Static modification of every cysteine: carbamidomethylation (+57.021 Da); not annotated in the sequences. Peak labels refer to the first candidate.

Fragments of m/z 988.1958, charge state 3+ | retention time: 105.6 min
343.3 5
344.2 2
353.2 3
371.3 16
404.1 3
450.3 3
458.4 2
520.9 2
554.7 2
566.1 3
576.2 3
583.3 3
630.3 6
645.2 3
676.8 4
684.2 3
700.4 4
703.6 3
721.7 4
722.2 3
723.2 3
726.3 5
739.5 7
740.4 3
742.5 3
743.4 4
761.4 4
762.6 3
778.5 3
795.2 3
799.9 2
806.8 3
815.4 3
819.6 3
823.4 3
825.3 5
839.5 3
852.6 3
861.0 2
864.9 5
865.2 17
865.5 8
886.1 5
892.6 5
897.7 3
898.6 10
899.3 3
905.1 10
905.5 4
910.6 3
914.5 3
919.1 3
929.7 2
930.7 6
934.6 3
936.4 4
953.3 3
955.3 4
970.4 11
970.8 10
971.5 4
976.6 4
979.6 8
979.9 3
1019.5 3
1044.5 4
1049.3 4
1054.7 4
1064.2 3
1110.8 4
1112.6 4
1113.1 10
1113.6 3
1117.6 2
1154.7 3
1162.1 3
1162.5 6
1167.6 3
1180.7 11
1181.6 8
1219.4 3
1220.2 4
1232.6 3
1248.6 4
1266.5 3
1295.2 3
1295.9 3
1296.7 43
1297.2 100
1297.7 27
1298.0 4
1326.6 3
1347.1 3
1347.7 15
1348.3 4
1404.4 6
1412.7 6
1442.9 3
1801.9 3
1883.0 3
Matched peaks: y3 = 343.3 | b4 = 371.3 | y4 = 458.4 | y6 = 630.3 | b8 = 739.5 | b8 iso1 = 740.4 | y7 = 743.4 | y8-NH3 = 839.5 | y25^3+ = 865.2 | y26^3+ = 898.6 | y17^2+ = 905.1 | y9 = 970.4 | b22^2+ = 1110.8 | y21^2+ = 1113.1 | b12 = 1154.7 | y11 = 1180.7 | y11 iso1 = 1181.6 | y12 = 1295.9 | y25^2+ = 1296.7 | y13 = 1442.9
Top candidate: GVITPGDVGTTRPLGVFDPLNLIGDDPVK
Match probability: 99%
Runners-up: none in contention
Modifications: none; Monoisotopic mass: 2961.5811 Da; Mass error: -5.3 ppm; Backbone bonds with an ion: 12 of 28; From protein: Light harvesting protein (AB1Y20_014164, A0AB34IEY7); Species: Prymnesium parvum; Neutral mass: 2961.566 Da; Termini: one end was not made by the enzyme; Order not shown by the fragments: G1-I3, P5-V8, G9-R12, P13-V16, P19-L20, N21-L22, G24-D25, P27-K29

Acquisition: Biological source: Prymnesium parvum. Proteins were subjected to digestion with trypsin. For these measurements the instrument was Orbitrap Fusion and fragmentation was done by CID. Fragments were measured at unit resolution, so match them within 0.5 m/z.